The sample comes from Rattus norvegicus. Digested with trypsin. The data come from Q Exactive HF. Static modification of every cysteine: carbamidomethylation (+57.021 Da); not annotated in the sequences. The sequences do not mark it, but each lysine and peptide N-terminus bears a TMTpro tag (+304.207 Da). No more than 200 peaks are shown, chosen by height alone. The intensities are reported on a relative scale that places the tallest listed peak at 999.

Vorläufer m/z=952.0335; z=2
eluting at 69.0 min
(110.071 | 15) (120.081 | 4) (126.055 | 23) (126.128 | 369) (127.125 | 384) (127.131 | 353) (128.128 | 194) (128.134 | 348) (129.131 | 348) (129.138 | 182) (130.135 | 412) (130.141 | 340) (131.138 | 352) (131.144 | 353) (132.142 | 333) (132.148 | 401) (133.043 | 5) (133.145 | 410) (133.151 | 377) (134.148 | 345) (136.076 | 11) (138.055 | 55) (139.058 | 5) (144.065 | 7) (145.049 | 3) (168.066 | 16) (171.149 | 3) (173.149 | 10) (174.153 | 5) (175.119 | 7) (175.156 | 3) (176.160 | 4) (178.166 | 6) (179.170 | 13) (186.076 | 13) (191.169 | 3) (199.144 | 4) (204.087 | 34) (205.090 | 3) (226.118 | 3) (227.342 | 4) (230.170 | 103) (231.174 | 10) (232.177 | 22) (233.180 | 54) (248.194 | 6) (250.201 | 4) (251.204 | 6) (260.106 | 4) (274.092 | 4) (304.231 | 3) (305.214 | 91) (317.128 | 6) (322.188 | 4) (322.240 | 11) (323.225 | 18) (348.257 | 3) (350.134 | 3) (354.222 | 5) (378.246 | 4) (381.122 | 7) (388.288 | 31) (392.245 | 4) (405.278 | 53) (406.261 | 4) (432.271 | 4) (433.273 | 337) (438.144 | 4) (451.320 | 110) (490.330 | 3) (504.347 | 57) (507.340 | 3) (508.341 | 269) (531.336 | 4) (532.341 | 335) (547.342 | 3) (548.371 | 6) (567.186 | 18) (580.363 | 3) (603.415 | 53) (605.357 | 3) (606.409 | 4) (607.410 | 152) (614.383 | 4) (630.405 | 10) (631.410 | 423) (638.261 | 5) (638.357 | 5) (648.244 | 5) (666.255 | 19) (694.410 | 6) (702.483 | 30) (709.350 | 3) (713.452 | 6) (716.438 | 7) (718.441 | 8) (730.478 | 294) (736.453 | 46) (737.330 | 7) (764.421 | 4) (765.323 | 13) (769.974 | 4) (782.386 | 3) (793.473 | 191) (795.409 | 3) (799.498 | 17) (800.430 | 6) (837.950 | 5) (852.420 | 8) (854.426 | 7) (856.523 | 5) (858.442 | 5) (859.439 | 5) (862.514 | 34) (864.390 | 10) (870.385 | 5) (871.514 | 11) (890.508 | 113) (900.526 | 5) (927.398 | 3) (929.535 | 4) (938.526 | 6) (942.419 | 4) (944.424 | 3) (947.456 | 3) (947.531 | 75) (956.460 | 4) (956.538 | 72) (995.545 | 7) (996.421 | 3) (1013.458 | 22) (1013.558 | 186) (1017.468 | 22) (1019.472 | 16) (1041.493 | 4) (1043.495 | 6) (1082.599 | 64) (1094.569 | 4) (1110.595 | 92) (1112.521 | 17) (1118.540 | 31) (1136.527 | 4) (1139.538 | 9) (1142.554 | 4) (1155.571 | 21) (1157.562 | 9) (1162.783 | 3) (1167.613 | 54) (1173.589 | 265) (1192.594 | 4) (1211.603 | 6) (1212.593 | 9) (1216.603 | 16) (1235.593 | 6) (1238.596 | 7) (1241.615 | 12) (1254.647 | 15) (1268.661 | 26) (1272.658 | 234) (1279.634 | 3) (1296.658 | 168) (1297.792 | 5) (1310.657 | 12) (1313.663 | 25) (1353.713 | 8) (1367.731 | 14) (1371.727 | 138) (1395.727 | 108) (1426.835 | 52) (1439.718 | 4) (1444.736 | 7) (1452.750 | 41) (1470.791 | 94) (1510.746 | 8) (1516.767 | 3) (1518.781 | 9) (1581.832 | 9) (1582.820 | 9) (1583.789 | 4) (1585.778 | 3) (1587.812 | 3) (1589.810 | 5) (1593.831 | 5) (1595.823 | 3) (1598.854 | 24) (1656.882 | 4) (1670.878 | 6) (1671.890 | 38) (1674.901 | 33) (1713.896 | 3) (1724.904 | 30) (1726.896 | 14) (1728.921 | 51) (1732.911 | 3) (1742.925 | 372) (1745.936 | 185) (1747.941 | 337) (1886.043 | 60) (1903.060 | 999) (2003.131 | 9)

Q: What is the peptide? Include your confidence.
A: QVVVCGYGEVGK
Confidence: almost certain

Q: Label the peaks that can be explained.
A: tag reporter (126.128); tag reporter (127.125); tag reporter (127.131); tag reporter (128.128); tag reporter (128.134); tag reporter (129.131); tag reporter (129.138); tag reporter (130.135); tag reporter (130.141); tag reporter (131.138); tag reporter (131.144); tag reporter (132.142); tag reporter (132.148); imm. C(cam) (133.043); tag reporter (133.145); tag reporter (133.151); tag reporter (134.148); imm. Y (136.076); internal VV-CO (171.149); internal VV (199.144); internal VC (260.106); cleaved tag (305.214); internal VCG (317.128); internal YGE (350.134); internal CGY (381.122); a1 (405.278); b1 (433.273); internal CGYG (438.144); y1 (451.320); y2-H2O (490.330); a2 (504.347); y2 (508.341); b2 (532.341); a3 (603.415); y3 (607.410); b3-NH3 (614.383); b3 (631.410); a4 (702.483); b4-NH3 (713.452); y4-H2O (718.441); b4 (730.478); y4 (736.453); y5 (793.473); a5 (862.514); b5 (890.508); y6-H2O (938.526); b6 (947.531); y6 (956.538); y7-H2O (995.545); y7 (1013.558); a7 (1082.599); b7 (1110.595); y8-H2O (1155.571); b8 (1167.613); y8 (1173.589); y9-H2O (1254.647); a9 (1268.661); y9 (1272.658); b9-NH3 (1279.634); b9 (1296.658); y10-H2O (1353.713); a10 (1367.731); y10 (1371.727); b10 (1395.727); b11 (1452.750); y11 (1470.791); prec (1903.060)

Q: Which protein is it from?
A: S-adenosylhomocysteine hydrolase-like protein 1 (Ahcyl1, B5DFN2), residues 266 to 277; number of other genes with the same peptide: 1.

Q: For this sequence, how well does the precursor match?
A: Computed m/z 952.0338, giving -0.3 ppm error.

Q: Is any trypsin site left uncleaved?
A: Missed cleavages: none.